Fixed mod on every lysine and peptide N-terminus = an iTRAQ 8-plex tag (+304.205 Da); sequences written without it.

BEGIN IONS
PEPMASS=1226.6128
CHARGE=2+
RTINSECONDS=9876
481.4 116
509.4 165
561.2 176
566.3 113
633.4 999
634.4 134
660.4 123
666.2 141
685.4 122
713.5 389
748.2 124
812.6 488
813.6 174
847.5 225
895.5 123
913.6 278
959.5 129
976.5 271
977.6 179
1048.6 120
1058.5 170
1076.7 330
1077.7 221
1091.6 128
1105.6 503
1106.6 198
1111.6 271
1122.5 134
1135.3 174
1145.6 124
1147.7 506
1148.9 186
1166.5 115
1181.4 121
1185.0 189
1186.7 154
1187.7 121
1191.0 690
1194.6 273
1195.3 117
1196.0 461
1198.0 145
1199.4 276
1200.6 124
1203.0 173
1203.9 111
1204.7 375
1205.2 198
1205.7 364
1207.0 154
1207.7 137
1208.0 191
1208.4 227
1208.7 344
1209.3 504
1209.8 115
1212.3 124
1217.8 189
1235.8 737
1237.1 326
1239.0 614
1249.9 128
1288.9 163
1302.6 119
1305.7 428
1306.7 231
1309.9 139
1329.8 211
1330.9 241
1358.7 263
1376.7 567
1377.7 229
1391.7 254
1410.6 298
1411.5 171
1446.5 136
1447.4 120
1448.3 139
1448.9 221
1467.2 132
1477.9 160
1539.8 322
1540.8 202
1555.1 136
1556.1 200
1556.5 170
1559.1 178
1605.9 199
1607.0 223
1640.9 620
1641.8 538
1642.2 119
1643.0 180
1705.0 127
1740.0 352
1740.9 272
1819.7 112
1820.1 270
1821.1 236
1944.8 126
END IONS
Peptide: GFGFVTYATVEEVDAAMNAR [near certain, 99%]
Chemical formula: C102[13C]7H166N27[15N]O34S
Monoisotopic mass: 2451.2047 Da
Precursor mass error: +2.6 ppm
Explained intensity: 49%
Organism: Rattus norvegicus
Neutral mass: 2451.211 Da
What each peak is: 481.4 (a2+) | 509.4 (b2+) | 566.3 (b3+) | 633.4 (y6+) | 634.4 (y6+ isotope) | 713.5 (b4+) | 812.6 (b5+) | 813.6 (b5+ isotope) | 847.5 (y8+) | 895.5 (b6-H2O+) | 913.6 (b6+) | 976.5 (y9+) | 977.6 (y9+ isotope) | 1048.6 (a7+) | 1076.7 (b7+) | 1077.7 (b7+ isotope) | 1105.6 (y10+) | 1106.6 (y10+ isotope) | 1147.7 (b8+) | 1148.9 (b8+ isotope) | 1186.7 (y11-H2O+) | 1187.7 (y11-H2O+ isotope) | 1204.7 (y11+) | 1217.8 (p-H2O++) | 1305.7 (y12+) | 1306.7 (y12+ isotope) | 1329.8 (b10-H2O+) | 1376.7 (y13+) | 1377.7 (y13+ isotope) | 1448.9 (a11+) | 1539.8 (y14+) | 1540.8 (y14+ isotope) | 1605.9 (b12+) | 1607.0 (b12+ isotope) | 1640.9 (y15+) | 1641.8 (y15+ isotope) | 1705.0 (b13+) | 1740.0 (y16+) | 1740.9 (y16+ isotope) | 1820.1 (b14+) | 1821.1 (b14+ isotope)

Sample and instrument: This sample is of Rattus norvegicus origin. Sample details: strain: Sprague Dawley; material: primary neonatal cardiomyocytes; treatment: anti-Flag immunoprecipitation; medium: DMEM/F12 with 10% fetal bovine serum; mixed conditions: 3 Flag-MEF2A transfected and 3 non-transfected control IPs. Digestion enzyme: trypsin. The mass spectrometer used was Orbitrap Fusion, with CID as the fragmentation method. Expect fragment mass errors of up to 0.5 m/z.